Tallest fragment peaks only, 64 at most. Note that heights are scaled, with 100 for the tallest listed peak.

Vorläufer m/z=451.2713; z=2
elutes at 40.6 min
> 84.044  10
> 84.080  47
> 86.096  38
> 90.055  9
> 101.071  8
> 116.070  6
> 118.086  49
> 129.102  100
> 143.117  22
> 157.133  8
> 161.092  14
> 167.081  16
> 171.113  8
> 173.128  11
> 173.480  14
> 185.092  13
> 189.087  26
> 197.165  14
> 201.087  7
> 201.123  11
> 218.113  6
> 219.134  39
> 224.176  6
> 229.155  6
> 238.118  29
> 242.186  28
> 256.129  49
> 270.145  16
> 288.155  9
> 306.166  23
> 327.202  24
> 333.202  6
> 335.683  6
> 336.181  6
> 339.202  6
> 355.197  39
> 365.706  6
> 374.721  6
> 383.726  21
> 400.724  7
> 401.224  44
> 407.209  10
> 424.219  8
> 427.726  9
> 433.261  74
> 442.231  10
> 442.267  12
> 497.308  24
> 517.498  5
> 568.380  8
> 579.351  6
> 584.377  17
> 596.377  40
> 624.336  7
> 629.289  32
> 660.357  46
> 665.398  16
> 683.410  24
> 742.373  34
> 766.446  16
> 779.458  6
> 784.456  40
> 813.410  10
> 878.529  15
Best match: KIPSAVSTV
Estimated confidence: 99%
Calculated mass: 900.5280 Da | Precursor mass error: +0.0 ppm | Bond coverage: 5 of 8 | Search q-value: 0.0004 | Organism: Homo sapiens | Order taken from the database: K1-I2, P3-A5
Peak labels:
> 84.044  10 unassigned
> 84.080  47 immonium K-NH3
> 86.096  38 immonium L/I
> 90.055  9 unassigned
> 101.071  8 unassigned
> 116.070  6 unassigned
> 118.086  49 y1+
> 129.102  100 unassigned
> 143.117  22 unassigned
> 157.133  8 unassigned
> 161.092  14 unassigned
> 167.081  16 unassigned
> 171.113  8 unassigned
> 173.128  11 unassigned
> 173.480  14 unassigned
> 185.092  13 unassigned
> 189.087  26 unassigned
> 197.165  14 unassigned
> 201.087  7 unassigned
> 201.123  11 y2-H2O+
> 218.113  6 unassigned
> 219.134  39 y2+
> 224.176  6 b2-H2O+
> 229.155  6 unassigned
> 238.118  29 int(PSA-H2O)
> 242.186  28 b2+
> 256.129  49 int(PSA)
> 270.145  16 unassigned
> 288.155  9 y3-H2O+
> 306.166  23 y3+
> 327.202  24 unassigned
> 333.202  6 b7-H2O++
> 335.683  6 unassigned
> 336.181  6 unassigned
> 339.202  6 unassigned
> 355.197  39 int(PSAV)
> 365.706  6 unassigned
> 374.721  6 unassigned
> 383.726  21 b8-H2O++
> 400.724  7 unassigned
> 401.224  44 unassigned
> 407.209  10 unassigned
> 424.219  8 unassigned
> 427.726  9 unassigned
> 433.261  74 unassigned
> 442.231  10 int(PSAVS)
> 442.267  12 prec-H2O++
> 497.308  24 b5+
> 517.498  5 unassigned
> 568.380  8 a6+
> 579.351  6 b6-NH3+
> 584.377  17 unassigned
> 596.377  40 b6+
> 624.336  7 unassigned
> 629.289  32 unassigned
> 660.357  46 y7+
> 665.398  16 b7-H2O+
> 683.410  24 b7+
> 742.373  34 unassigned
> 766.446  16 b8-H2O+
> 779.458  6 unassigned
> 784.456  40 b8+
> 813.410  10 unassigned
> 878.529  15 unassigned

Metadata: organism=Homo sapiens. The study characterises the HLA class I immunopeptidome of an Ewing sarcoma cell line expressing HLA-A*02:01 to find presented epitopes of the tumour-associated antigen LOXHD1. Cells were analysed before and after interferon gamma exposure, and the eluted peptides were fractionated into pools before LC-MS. Sample details: run type: fraction series; strain: SK-N-MC expressing HLA-A*02:01; material: cells; health: Ewing sarcoma; treatment: interferon gamma; dose: 100 IU/mL; time: 24 h; extract: HLA class I peptides (bb7.2 immunoprecipitation); fraction: 3. These peptides were analyzed without prior protease digestion. The spectra come from Orbitrap Fusion, and fragmentation was by HCD.